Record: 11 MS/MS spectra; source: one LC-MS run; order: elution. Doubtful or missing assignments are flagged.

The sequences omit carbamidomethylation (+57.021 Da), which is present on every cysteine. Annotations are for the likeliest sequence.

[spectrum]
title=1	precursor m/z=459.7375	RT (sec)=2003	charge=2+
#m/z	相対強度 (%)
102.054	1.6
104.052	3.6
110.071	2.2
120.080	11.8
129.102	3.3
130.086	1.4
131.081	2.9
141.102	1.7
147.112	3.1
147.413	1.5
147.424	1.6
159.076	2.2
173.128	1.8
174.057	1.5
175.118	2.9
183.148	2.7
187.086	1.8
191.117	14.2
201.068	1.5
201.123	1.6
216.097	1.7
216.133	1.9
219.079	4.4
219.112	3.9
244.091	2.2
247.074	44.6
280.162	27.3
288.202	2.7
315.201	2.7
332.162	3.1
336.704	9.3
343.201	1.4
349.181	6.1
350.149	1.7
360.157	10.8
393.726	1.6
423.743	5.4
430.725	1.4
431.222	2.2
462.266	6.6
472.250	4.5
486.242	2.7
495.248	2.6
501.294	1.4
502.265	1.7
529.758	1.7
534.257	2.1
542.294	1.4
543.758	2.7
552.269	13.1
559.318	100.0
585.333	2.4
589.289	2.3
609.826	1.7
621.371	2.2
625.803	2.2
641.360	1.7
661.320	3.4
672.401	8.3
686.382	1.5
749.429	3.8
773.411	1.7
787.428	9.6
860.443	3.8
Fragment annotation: 175.118 -> y1 +R, 349.181 -> y3 +SS, 462.266 -> y4 +I, 559.318 -> y5 +P, 280.162 -> y5^2, 672.401 -> y6 +I, 336.704 -> y6^2, 787.428 -> y7 +D, 247.074 -> b2 +MD, 360.157 -> b3 +I, 542.294 -> y5-NH3, 219.079 -> a2, 332.162 -> a3, 173.128 -> internal IS-CO, 201.123 -> internal IS, 104.052 -> immonium M
Ranked matches:
- MDIPISSR	very high, 99%

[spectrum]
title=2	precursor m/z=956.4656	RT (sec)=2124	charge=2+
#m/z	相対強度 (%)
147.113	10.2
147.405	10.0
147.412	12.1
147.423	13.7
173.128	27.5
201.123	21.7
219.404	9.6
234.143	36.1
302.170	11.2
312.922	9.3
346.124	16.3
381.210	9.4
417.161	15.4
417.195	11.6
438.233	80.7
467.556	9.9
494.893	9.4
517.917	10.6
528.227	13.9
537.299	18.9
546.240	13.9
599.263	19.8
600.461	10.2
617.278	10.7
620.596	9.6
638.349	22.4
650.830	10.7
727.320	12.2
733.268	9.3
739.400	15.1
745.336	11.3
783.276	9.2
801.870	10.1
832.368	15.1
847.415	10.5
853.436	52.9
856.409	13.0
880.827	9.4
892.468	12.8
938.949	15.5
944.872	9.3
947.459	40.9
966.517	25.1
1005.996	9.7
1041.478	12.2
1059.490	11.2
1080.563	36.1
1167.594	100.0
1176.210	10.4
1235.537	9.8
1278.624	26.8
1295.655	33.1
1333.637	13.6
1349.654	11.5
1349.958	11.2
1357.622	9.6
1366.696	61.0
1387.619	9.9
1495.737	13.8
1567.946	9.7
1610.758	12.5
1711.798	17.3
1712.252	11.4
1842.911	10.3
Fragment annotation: 147.113 -> y1 +K, 234.143 -> y2 +S, 381.210 -> y3 +F, 438.233 -> y4 +G, 537.299 -> y5 +V, 638.349 -> y6 +T, 739.400 -> y7 +T, 853.436 -> y8 +N, 966.517 -> y9 +L, 1080.563 -> y10 +N, 1167.594 -> y11 +S, 1295.655 -> y12 +Q, 1366.696 -> y13 +A, 1495.737 -> y14 +E, 1610.758 -> y15 +D, 1711.798 -> y16 +T, 856.409 -> y16^2, 201.123 -> b2 +TV, 302.170 -> b3 +T, 417.195 -> b4 +D, 546.240 -> b5 +E, 617.278 -> b6 +A, 745.336 -> b7 +Q, 832.368 -> b8 +S, 1059.490 -> b10 +NL, 1278.624 -> y12-NH3, 1349.654 -> y13-NH3, 847.415 -> y16-H2O^2, 528.227 -> b5-H2O, 599.263 -> b6-H2O, 727.320 -> b7-H2O, 1041.478 -> b10-H2O, 1357.622 -> b13-H2O, 173.128 -> a2, 947.459 -> prec-H2O^2, 346.124 -> internal TDE, 417.161 -> internal TDEA
Ranked matches:
- TVTDEAQSNLNTTVGFSK	very high, 99%

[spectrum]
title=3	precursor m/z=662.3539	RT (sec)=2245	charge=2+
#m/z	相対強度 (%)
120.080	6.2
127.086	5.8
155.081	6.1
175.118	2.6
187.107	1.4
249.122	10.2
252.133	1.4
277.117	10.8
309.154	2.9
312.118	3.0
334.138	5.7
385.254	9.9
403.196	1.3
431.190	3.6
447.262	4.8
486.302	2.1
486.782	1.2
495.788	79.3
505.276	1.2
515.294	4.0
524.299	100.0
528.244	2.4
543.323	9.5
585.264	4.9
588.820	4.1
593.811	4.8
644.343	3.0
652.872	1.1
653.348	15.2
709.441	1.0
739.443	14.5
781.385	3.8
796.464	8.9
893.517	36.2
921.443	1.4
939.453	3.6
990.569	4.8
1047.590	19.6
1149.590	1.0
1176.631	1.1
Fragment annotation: 175.118 -> y1 +R, 385.254 -> y3 +PL, 486.302 -> y4 +T, 543.323 -> y5 +G, 739.443 -> y7 +PV, 796.464 -> y8 +G, 893.517 -> y9 +P, 447.262 -> y9^2, 990.569 -> y10 +P, 495.788 -> y10^2, 1047.590 -> y11 +G, 524.299 -> y11^2, 1176.631 -> y12 +E, 588.820 -> y12^2, 277.117 -> b2 +FE, 334.138 -> b3 +G, 431.190 -> b4 +P, 528.244 -> b5 +P, 585.264 -> b6 +G, 781.385 -> b8 +PV, 939.453 -> b10 +GT, 1149.590 -> b12 +PL, 486.782 -> y10-H2O^2, 515.294 -> y11-H2O^2, 921.443 -> b10-H2O, 249.122 -> a2, 403.196 -> a4, 653.348 -> prec-H2O^2, 127.086 -> internal GP-CO, 155.081 -> internal GP, 252.133 -> internal GPP, 309.154 -> internal GPPG, 505.276 -> internal PPGPVG, 120.080 -> immonium F
Ranked matches:
- FEGPPGPVGTPLR	very high, 99%

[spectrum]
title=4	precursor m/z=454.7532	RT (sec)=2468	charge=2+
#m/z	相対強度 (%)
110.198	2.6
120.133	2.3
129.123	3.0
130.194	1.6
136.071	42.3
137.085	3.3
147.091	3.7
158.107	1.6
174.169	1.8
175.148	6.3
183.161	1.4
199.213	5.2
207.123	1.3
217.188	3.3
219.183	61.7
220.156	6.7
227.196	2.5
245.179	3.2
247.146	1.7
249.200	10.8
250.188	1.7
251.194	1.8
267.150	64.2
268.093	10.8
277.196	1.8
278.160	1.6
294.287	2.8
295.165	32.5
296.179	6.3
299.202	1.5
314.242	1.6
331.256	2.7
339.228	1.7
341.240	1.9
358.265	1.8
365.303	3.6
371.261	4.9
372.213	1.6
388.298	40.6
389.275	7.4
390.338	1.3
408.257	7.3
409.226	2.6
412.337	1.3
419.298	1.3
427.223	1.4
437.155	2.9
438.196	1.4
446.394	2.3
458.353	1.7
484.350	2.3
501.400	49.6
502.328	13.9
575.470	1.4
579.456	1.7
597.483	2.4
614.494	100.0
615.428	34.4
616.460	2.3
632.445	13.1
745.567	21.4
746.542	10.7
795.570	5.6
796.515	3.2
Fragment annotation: -
Ranked matches:
- YMLLGGVR	low, 60%

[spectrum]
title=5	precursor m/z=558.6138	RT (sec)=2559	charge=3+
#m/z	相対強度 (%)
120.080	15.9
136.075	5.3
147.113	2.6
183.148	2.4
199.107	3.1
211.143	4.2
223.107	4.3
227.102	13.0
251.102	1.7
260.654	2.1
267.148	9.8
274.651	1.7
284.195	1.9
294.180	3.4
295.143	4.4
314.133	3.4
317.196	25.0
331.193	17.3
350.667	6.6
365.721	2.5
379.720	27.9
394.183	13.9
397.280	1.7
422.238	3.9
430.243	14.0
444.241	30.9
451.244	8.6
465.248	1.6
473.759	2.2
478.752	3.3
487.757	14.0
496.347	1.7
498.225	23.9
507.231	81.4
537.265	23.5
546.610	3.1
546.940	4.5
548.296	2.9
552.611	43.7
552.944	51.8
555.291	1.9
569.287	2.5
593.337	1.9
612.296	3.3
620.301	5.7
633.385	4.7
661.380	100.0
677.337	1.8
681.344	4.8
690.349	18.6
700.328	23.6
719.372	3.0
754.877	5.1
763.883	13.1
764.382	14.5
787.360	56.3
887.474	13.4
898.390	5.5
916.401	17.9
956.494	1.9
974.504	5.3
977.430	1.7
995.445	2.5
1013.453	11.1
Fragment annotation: 147.113 -> y1 +K, 294.180 -> y2 +F, 422.238 -> y3 +Q, 537.265 -> y4 +D, 700.328 -> y5 +Y, 350.667 -> y5^2, 787.360 -> y6 +S, 394.183 -> y6^2, 916.401 -> y7 +E, 1013.453 -> y8 +P, 507.231 -> y8^2, 612.296 -> y10^2 +PL, 690.349 -> y11^2 +R, 763.883 -> y12^2 +F, 295.143 -> b2 +FF, 451.244 -> b3 +R, 548.296 -> b4 +P, 274.651 -> b4^2, 661.380 -> b5 +L, 331.193 -> b5^2, 379.720 -> b6^2 +P, 887.474 -> b7 +E, 444.241 -> b7^2, 974.504 -> b8 +S, 487.757 -> b8^2, 569.287 -> b9^2 +Y, 898.390 -> y7-H2O, 995.445 -> y8-H2O, 498.225 -> y8-H2O^2, 681.344 -> y11-H2O^2, 754.877 -> y12-H2O^2, 956.494 -> b8-H2O, 478.752 -> b8-H2O^2, 267.148 -> a2, 633.385 -> a5, 552.611 -> prec-H2O^3, 183.148 -> internal PL-CO, 199.107 -> internal PE-CO, 211.143 -> internal PL, 223.107 -> internal SY-CO, 227.102 -> internal PE, 251.102 -> internal SY, 314.133 -> internal PES, 120.080 -> immonium F, 136.075 -> immonium Y, 552.944 -> prec-H2O^3+i, 764.382 -> y12^2+i
Ranked matches:
- FFRPLPESYDQFK	very high, 99%

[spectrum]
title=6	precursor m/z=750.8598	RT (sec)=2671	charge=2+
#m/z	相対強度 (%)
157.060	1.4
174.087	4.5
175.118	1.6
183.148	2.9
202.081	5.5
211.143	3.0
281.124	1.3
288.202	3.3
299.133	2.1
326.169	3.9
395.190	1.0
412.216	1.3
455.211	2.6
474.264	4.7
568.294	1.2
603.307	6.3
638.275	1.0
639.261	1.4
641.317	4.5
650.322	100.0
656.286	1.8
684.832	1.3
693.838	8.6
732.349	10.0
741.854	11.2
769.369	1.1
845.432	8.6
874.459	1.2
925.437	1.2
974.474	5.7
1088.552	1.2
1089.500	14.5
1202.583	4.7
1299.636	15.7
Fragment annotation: 175.118 -> y1 +R, 288.202 -> y2 +I, 474.264 -> y4 +GE, 603.307 -> y5 +E, 732.349 -> y6 +E, 845.432 -> y7 +L, 974.474 -> y8 +E, 1089.500 -> y9 +D, 1202.583 -> y10 +L, 1299.636 -> y11 +P, 650.322 -> y11^2, 693.838 -> y12^2 +S, 202.081 -> b2 +NS, 299.133 -> b3 +P, 412.216 -> b4 +L, 656.286 -> b6 +DE, 769.369 -> b7 +L, 641.317 -> y11-H2O^2, 684.832 -> y12-H2O^2, 281.124 -> b3-H2O, 395.190 -> b4-NH3, 638.275 -> b6-H2O, 639.261 -> b6-NH3, 174.087 -> a2, 741.854 -> prec-H2O^2, 183.148 -> internal PL-CO, 211.143 -> internal PL, 326.169 -> internal PLD, 455.211 -> internal PLDE, 568.294 -> internal PLDEL
Ranked matches:
- NSPLDELEEGEIR	very high, 99%

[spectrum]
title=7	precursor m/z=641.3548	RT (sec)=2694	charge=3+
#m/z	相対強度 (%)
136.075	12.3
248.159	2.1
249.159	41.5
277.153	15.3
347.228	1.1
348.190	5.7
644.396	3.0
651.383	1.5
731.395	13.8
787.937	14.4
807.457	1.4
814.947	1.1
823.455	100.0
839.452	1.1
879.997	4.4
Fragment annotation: 248.159 -> y2 +TK, 347.228 -> y3 +V, 644.396 -> y6 +PSI, 807.457 -> y7 +Y, 651.383 -> y11^2, 731.395 -> y12^2 +C, 787.937 -> y13^2 +I, 823.455 -> y14^2 +A, 879.997 -> y15^2 +I, 277.153 -> b2 +YI, 348.190 -> b3 +A, 814.947 -> y14-NH3^2, 249.159 -> a2, 136.075 -> immonium Y
Ranked matches:
- YIAICRPLQYPSIVTK	very high, 99%

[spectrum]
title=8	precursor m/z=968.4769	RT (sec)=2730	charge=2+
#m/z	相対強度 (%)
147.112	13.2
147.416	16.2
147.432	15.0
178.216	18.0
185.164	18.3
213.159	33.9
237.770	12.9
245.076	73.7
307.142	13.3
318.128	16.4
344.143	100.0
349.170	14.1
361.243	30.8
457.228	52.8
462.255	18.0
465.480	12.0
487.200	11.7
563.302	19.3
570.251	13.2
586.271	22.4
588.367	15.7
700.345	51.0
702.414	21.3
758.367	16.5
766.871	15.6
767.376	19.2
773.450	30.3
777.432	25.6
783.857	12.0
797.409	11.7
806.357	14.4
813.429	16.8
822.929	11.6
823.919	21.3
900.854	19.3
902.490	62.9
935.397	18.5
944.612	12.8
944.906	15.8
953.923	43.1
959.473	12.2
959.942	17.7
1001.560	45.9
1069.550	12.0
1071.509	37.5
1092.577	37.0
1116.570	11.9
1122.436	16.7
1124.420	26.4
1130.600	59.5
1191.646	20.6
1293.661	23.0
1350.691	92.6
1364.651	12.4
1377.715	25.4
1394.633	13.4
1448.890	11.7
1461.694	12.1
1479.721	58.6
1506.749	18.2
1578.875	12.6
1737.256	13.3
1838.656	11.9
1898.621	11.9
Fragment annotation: 147.112 -> y1 +K, 361.243 -> y3 +TI, 588.367 -> y6 +GGI, 702.414 -> y7 +N, 773.450 -> y8 +A, 902.490 -> y9 +E, 1001.560 -> y10 +V, 1130.600 -> y11 +E, 1293.661 -> y12 +Y, 1350.691 -> y13 +G, 1479.721 -> y14 +E, 245.076 -> b2 +DE, 344.143 -> b3 +V, 457.228 -> b4 +I, 586.271 -> b5 +E, 806.357 -> b7 +GY, 935.397 -> b8 +E, 959.473 -> prec-H2O^2, 185.164 -> internal VI-CO, 213.159 -> internal VI
Ranked matches:
- DEVIEGYEVEANGGITIK	very high, 99%

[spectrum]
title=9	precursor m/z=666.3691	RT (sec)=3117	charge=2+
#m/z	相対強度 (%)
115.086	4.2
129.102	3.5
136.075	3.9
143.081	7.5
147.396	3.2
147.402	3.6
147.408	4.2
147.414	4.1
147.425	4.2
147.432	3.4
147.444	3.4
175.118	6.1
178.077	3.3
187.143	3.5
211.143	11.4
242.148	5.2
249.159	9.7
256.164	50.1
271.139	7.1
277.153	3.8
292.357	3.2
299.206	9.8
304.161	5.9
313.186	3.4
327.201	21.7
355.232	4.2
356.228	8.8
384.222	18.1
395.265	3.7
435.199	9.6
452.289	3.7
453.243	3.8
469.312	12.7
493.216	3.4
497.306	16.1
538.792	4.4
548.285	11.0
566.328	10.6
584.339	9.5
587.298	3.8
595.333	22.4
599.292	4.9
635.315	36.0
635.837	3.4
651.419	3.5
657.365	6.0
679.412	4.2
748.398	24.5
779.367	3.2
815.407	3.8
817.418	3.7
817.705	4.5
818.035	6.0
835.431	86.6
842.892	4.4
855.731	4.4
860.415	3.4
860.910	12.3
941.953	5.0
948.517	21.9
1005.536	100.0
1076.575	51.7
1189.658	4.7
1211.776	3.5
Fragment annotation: 175.118 -> y1 +R, 304.161 -> y2 +E, 435.199 -> y3 +M, 548.285 -> y4 +L, 635.315 -> y5 +S, 748.398 -> y6 +L, 835.431 -> y7 +S, 948.517 -> y8 +L, 1005.536 -> y9 +G, 1076.575 -> y10 +A, 538.792 -> y10^2, 1189.658 -> y11 +L, 595.333 -> y11^2, 143.081 -> b2 +AA, 256.164 -> b3 +L, 327.201 -> b4 +A, 384.222 -> b5 +G, 497.306 -> b6 +L, 584.339 -> b7 +S, 817.418 -> y7-H2O, 566.328 -> b7-H2O, 679.412 -> b8-H2O, 115.086 -> a2, 299.206 -> a4, 356.228 -> a5, 469.312 -> a6, 657.365 -> prec-H2O^2, 242.148 -> internal LAG, 313.186 -> internal ALAG, 355.232 -> internal LAGL
Ranked matches:
- AALAGLSLSLMER	very high, 99%

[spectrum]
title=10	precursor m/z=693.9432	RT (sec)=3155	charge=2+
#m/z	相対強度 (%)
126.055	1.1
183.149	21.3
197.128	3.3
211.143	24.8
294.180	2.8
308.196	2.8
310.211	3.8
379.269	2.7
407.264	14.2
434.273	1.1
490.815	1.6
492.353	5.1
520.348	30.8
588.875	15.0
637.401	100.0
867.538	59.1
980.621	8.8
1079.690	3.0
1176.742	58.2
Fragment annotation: 867.538 -> y8, 434.273 -> y8^2, 980.621 -> y9 +I, 490.815 -> y9^2, 1079.690 -> y10 +V, 1176.742 -> y11 +P, 588.875 -> y11^2, 637.401 -> y12^2 +P, 211.143 -> b2 +LP, 308.196 -> b3 +P, 407.264 -> b4 +V, 520.348 -> b5 +I, 183.149 -> a2, 379.269 -> a4, 492.353 -> a5, 197.128 -> internal PV, 294.180 -> internal PPV, 310.211 -> internal PVI
Ranked matches:
- LPPVIPAQIVIAR	high, 90%

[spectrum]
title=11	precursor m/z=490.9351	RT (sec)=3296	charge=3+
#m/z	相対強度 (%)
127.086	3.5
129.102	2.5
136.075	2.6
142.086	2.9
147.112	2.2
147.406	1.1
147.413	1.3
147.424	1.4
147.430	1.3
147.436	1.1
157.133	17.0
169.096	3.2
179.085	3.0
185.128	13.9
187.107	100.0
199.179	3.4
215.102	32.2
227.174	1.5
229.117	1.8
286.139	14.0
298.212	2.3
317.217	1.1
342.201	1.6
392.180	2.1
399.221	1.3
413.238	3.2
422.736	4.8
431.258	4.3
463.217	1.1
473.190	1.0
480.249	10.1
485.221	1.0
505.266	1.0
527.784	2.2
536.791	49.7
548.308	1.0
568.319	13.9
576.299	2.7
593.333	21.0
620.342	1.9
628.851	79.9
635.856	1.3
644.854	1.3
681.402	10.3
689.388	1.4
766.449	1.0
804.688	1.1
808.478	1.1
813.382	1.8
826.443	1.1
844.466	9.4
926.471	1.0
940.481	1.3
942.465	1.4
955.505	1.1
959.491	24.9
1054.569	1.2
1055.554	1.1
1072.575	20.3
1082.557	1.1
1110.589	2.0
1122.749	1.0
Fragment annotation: 147.112 -> y1 +K, 317.217 -> y3 +GL, 431.258 -> y4 +N, 568.319 -> y5 +H, 681.402 -> y6 +I, 844.466 -> y7 +Y, 422.736 -> y7^2, 959.491 -> y8 +D, 480.249 -> y8^2, 1072.575 -> y9 +L, 536.791 -> y9^2, 593.333 -> y10^2 +I, 628.851 -> y11^2 +A, 215.102 -> b2 +DV, 286.139 -> b3 +A, 399.221 -> b4 +I, 129.102 -> y1-H2O, 942.465 -> y8-NH3, 1054.569 -> y9-H2O, 1055.554 -> y9-NH3, 527.784 -> y9-H2O^2, 620.342 -> y11-NH3^2, 187.107 -> a2, 157.133 -> internal AI-CO, 185.128 -> internal AI, 199.179 -> internal IL-CO, 227.174 -> internal IL, 229.117 -> internal LD, 298.212 -> internal AIL, 342.201 -> internal ILD, 392.180 -> internal LDY, 413.238 -> internal AILD, 505.266 -> internal ILDY, 136.075 -> immonium Y
Ranked matches:
- DVAILDYIHNGLK	very high, 99%

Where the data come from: Experimental condition: run type: standard. The experiment used HCD for fragmentation. No biological sample was used; the peptides were synthesised.